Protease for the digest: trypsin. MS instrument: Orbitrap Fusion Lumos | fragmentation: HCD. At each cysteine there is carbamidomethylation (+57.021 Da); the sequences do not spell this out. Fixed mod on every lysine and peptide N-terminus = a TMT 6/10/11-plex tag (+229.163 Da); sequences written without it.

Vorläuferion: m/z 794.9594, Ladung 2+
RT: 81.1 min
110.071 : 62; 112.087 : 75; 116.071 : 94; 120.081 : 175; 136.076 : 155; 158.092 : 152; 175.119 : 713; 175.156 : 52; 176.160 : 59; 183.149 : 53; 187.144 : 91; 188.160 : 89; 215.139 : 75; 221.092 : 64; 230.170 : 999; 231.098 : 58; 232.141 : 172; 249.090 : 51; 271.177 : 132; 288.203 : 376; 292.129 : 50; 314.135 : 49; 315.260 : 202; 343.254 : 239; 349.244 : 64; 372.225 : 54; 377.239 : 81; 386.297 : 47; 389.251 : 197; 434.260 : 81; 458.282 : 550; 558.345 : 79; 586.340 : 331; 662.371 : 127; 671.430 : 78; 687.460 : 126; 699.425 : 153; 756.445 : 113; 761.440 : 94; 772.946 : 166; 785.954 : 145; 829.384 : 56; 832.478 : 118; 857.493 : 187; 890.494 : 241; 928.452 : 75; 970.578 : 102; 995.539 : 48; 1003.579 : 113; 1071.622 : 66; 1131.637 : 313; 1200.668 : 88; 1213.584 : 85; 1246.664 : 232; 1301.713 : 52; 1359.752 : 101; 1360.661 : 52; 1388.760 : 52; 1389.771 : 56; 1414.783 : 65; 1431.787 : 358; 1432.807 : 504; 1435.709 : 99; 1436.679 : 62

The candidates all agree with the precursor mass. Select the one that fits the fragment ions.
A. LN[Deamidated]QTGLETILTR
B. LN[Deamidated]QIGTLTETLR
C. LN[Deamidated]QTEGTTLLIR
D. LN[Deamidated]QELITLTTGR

LN[Deamidated]QIGTLTETLR, listed as B.

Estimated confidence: confident
Annotation:
112.087	imm. R-NH3
158.092	y1-NH3
175.119	y1
187.144	int. TL-CO
215.139	int. TL
230.170	tag ion
231.098	int. TE
271.177	y2-NH3
288.203	y2
315.260	a1
343.254	b1
372.225	y3-NH3
389.251	y3
458.282	b2
558.345	a3
586.340	b3
671.430	a4
699.425	b4
756.445	b5
785.954	precursor-H2O^2+
857.493	b6
890.494	y8
970.578	b7
1003.579	y9
1071.622	b8
1131.637	y10
1200.668	b9
1246.664	y11
1301.713	b10